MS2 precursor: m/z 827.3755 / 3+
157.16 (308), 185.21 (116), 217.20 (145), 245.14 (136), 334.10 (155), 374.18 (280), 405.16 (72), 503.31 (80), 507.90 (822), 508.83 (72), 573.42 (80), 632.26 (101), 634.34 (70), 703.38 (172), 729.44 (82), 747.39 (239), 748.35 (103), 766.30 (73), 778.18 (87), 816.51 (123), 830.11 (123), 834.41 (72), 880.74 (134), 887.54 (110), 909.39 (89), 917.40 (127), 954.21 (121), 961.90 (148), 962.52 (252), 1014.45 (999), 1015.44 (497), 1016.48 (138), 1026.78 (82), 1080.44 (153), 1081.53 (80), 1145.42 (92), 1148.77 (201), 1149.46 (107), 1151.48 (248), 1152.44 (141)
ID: AIPFEPYISMDAMPGMQDMHAK
Probability correct: 0.90
Modifications: none | Elemental formula: C109H166N26O32S4 | Calculated monoisotopic mass: 2479.1044 Da | Mass error: +0.1 ppm | Explained intensity: 51% | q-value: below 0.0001 | Protein: NIPA-like protein 3 (Nipal3, Q8BGN5) | Location: 331-352 | Taxon: Mus musculus | Neutral mass: 2479.105 Da | Residues the ladder does not order: A1-I2, P3-F4, P6-M10, D11-A12, G15-M16, Q17-K22
Peak assignments:
a_2	157.16
b_2	185.21
y_9^2	507.90
y_10^2	573.42
y_6	729.44
y_8	917.40
y_17^2	961.90
y_9	1014.45
y_9 iso1	1015.44
y_18^2	1026.78
y_10	1145.42
y_20^2	1148.77
b_10	1149.46

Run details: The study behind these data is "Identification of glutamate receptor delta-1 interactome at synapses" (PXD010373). Taxon: Mus musculus. Sample details: strain: Swiss; material: brain synaptic membrane fraction; time: postnatal day 15; extract: immunoprecipitation, on-bead tryptic digest. Peptides were produced with trypsin as the protease. Fragmentation was carried out by HCD, with Orbitrap Fusion Lumos as the instrument. Fragment tolerance: 0.5 m/z.